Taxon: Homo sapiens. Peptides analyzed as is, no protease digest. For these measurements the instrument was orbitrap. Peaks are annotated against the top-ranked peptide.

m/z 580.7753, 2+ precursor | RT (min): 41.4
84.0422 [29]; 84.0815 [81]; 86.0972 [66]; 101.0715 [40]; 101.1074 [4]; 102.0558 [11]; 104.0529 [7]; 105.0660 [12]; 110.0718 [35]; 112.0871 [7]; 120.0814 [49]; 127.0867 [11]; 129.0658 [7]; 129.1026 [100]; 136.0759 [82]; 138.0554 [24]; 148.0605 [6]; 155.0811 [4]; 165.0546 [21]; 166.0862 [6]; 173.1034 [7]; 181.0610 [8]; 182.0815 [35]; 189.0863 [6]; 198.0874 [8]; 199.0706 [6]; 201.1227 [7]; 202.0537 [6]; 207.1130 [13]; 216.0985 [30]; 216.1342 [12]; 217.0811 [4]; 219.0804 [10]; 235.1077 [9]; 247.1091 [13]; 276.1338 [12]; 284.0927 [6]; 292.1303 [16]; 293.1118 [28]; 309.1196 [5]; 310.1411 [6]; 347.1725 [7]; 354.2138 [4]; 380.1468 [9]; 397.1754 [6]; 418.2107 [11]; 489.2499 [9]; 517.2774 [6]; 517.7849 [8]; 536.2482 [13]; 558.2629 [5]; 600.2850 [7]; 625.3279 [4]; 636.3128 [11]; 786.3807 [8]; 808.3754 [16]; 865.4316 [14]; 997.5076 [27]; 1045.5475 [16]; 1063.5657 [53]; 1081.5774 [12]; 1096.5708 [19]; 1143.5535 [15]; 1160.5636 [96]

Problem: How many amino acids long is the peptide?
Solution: Number of residues: 10.

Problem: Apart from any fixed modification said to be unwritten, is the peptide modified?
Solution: Yes. On the peptide: oxidation on M2.

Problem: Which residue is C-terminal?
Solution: Tyrosine, Y.

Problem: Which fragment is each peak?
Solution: 182.08 [y1 +Y], 310.14 [y2 +Q], 397.18 [y3 +S], 219.08 [b2 +AM(ox)], 347.17 [b3 +K], 418.21 [b4 +A], 489.25 [b5 +A], 636.31 [b6 +F], 292.13 [y2-H2O], 293.11 [y2-NH3], 380.15 [y3-NH3], 536.25 [y9-H2O^2], 155.08 [b2-CH4SO], 354.21 [b4-CH4SO], 84.08 [imm K-NH3], 101.07 [imm Q], 101.11 [imm K], 104.05 [imm M], 120.08 [imm F], 136.08 [imm Y]

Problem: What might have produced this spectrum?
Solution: {"AM(ox)KAAFQSQY": "99%"}